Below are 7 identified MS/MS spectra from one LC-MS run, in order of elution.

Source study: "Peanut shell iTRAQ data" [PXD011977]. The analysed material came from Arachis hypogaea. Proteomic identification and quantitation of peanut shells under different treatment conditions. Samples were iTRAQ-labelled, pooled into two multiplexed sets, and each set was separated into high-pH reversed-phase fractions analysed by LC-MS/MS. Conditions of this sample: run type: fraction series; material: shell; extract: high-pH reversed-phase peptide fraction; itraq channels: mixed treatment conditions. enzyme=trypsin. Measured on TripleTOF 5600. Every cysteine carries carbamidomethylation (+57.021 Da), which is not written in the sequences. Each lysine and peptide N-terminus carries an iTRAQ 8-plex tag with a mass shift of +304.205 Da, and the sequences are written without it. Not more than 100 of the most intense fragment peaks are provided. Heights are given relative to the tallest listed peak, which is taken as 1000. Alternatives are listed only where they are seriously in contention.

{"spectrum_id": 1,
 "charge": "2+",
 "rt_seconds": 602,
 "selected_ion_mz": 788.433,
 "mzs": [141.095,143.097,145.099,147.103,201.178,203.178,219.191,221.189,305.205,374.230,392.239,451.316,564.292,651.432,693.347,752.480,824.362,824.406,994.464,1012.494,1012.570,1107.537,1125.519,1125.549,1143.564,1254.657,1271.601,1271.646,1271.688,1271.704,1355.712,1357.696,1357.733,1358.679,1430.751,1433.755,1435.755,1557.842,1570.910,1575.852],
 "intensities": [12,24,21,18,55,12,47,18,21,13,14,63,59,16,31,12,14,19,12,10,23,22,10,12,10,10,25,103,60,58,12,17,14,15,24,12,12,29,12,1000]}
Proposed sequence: SGDEMTSLK, high, 90%
Annotation: 1575.852 precursor; 451.316 y1; 564.292 b3; 693.347 b4; 1012.570 y6; 1107.537 b8-H2O; 651.432 y3; 824.362 b5; 392.239 b1; 752.480 y4; 1125.549 b8; 994.464 b7-H2O

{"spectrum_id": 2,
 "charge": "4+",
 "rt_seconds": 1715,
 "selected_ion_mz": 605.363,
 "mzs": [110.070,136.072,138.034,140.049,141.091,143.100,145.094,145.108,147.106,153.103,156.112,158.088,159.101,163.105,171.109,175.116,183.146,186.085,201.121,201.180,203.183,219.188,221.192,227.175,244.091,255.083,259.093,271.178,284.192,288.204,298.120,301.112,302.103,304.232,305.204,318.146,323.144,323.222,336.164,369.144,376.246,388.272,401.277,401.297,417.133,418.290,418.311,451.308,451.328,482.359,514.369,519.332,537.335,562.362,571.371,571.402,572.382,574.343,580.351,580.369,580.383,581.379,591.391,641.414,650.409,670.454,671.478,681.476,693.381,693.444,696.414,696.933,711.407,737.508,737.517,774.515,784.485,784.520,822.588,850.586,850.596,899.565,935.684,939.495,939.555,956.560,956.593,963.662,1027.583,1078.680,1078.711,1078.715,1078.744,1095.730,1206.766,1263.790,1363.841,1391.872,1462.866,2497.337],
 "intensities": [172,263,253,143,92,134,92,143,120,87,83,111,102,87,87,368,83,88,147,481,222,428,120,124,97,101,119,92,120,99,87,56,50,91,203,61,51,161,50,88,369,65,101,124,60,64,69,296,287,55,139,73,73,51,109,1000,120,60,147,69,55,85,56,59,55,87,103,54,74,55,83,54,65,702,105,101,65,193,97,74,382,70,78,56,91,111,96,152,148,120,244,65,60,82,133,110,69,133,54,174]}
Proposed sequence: KILDQGQAGDNVGLLLR, very high, 99%
Annotation: 571.402 y5; 850.596 b2; 175.116 y1; 1078.711 b4; 1027.583 y10; 514.369 y4; 1391.872 b7; 1206.766 b5; 956.560 y9; 1263.790 b6; 737.517 b1; 288.204 y2; 244.091 int AGD; 822.588 a2; 271.178 y2-NH3; 670.454 y6; 696.414 b7 2+; 935.684 a3; 301.112 int DQG; 1462.866 b8

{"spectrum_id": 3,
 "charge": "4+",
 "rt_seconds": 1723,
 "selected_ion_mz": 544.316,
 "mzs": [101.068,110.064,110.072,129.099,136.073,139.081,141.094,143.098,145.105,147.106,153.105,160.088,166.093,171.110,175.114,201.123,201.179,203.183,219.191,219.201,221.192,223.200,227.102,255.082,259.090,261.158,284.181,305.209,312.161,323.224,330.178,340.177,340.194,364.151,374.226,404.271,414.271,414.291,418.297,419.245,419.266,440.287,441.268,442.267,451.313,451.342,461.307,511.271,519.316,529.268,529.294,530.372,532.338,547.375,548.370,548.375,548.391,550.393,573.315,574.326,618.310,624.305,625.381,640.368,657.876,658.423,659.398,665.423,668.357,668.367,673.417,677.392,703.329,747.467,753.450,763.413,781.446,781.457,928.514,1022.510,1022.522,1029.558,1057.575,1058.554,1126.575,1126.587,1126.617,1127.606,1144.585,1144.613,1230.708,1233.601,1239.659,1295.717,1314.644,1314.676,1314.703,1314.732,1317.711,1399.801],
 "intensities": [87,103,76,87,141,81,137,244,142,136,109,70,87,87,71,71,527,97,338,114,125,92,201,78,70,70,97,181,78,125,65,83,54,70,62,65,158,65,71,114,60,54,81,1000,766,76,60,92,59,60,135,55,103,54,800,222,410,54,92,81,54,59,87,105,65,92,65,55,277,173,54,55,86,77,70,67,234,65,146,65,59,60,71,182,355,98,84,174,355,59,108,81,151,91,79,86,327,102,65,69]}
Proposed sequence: HPELFESLGIAQPK, very high, 99%
Annotation: 442.267 b1; 548.370 y2; 451.313 y1; 1144.585 b7; 1314.703 b9; 781.446 b4; 668.367 b3; 414.271 a1; 1239.659 b8-H2O; 928.514 b5; 529.294 b6 2+; 640.368 a3; 1126.587 b7-H2O; 703.329 int PELFES; 747.467 y4; 110.072 Imm-H; 1057.575 b6; 261.158 b2-H2O 2+; 364.151 int FES; 753.450 a4; 659.398 y3-NH3

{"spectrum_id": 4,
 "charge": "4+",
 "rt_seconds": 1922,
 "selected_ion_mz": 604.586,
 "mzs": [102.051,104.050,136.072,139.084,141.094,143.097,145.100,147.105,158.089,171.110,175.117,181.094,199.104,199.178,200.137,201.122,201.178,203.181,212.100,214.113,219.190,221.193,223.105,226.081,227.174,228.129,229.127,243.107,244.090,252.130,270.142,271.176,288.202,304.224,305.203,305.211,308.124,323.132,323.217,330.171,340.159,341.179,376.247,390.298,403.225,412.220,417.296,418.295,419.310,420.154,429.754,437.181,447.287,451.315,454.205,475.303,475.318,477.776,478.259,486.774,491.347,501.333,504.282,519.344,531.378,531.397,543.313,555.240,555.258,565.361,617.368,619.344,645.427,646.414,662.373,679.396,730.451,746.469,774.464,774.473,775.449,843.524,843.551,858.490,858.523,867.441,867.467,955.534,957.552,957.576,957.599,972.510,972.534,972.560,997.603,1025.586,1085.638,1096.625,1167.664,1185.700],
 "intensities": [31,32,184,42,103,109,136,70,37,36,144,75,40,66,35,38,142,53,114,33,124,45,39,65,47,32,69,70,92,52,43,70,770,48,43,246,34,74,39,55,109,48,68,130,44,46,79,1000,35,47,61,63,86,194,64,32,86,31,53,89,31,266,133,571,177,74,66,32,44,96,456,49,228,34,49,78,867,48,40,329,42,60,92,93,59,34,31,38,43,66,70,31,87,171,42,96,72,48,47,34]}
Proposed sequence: IINEPTAAALSYGMNNK, very high, 99%
Annotation: 418.295 b1; 305.211 cleaved tag; 645.427 b3; 451.315 y1; 531.378 b2; 972.560 b6; 390.298 a1; 565.361 y2; 1025.586 b7-H2O; 679.396 y3; 662.373 y3-NH3; 1096.625 b8-H2O; 341.179 int PTAA; 746.469 a4; 1167.664 b9-H2O; 412.220 int PTAAA; 270.142 int PTA; 774.464 b4; 955.534 b6-NH3; 308.124 int SYG; 104.050 Imm-M; 867.467 y5

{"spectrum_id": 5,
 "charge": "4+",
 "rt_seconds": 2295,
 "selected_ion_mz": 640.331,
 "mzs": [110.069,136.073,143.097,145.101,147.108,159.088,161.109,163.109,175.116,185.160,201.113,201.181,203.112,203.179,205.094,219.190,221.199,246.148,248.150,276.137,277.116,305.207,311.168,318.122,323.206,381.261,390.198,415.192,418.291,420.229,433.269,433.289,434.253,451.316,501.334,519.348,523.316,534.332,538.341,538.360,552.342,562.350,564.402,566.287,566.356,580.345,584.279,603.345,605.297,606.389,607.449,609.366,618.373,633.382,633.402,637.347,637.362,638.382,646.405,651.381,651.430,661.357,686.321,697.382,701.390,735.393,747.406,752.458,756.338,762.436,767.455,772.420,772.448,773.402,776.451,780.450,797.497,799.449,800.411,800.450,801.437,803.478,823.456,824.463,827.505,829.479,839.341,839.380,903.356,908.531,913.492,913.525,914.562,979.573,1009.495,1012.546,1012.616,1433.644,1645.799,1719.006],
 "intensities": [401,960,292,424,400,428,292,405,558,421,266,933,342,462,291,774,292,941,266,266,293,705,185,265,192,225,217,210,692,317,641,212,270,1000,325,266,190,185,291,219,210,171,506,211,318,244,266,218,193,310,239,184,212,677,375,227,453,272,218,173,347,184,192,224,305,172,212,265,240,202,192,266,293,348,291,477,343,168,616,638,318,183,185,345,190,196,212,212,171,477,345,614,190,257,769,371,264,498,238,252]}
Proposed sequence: QFGYIVLTTSAGIM(+15.99)DHEEAR, high, 90%
Annotation: 433.269 b1; 800.411 b4; 913.525 b5; 175.116 y1; 1433.644 y13; 637.362 b3; 110.069 Imm-H; 580.345 b2; 756.338 y6; 1645.799 y15; 552.342 a2; 609.366 a3; 903.356 y7

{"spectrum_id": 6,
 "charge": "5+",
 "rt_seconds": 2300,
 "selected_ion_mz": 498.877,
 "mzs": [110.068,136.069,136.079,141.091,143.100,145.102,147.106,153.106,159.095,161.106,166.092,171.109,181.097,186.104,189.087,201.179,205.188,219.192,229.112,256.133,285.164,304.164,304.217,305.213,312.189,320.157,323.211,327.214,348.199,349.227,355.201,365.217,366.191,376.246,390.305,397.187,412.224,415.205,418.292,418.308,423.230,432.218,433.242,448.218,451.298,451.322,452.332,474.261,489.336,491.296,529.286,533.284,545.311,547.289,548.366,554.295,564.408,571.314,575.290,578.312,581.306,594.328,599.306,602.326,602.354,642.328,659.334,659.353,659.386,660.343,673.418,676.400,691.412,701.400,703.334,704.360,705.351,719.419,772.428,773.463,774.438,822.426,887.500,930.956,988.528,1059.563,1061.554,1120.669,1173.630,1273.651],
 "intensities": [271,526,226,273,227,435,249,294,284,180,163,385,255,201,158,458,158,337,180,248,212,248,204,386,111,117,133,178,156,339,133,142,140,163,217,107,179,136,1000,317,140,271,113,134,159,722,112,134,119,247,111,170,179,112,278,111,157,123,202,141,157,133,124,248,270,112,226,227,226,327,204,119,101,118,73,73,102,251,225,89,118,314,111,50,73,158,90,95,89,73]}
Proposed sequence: IPSAVGYQPTLATDLGGLQER, very high, 99%
Annotation: 418.292 b1; 305.213 cleaved tag; 822.426 y15-H2O 2+; 432.218 y3; 304.164 y2; 602.326 y5; 659.353 y6; 772.428 y7; 390.305 a1; 673.418 b4; 545.311 y4; 1059.563 y10; 578.312 y11-NH3 2+; 642.328 y6-NH3; 1273.651 y12

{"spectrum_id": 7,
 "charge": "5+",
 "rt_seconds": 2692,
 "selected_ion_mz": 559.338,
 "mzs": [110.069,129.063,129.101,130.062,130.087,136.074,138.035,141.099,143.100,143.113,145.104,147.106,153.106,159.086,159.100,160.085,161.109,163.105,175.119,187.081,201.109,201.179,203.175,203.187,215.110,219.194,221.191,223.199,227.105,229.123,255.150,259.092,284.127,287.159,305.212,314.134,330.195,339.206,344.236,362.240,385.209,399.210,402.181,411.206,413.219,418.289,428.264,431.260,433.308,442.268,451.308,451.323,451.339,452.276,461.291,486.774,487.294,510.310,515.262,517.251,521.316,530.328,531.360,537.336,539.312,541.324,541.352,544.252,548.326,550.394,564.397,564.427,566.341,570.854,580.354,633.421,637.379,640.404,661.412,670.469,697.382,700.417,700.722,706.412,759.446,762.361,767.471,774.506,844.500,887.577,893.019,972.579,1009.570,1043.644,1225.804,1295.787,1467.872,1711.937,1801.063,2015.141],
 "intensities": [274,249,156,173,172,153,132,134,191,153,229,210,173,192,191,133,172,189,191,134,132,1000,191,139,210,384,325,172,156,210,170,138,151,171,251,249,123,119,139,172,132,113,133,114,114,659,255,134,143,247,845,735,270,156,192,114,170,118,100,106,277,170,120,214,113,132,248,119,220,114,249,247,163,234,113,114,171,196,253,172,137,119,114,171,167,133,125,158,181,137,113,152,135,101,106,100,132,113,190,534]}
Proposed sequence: ILRPEGAVIFRDEVDTLIK, high, 90%
Annotation: 451.323 y1; 418.289 b1; 2015.141 b15; 521.316 b7 2+; 305.212 cleaved tag; 564.397 y2; 570.854 b8 2+; 1801.063 b13; 433.308 y1-H2O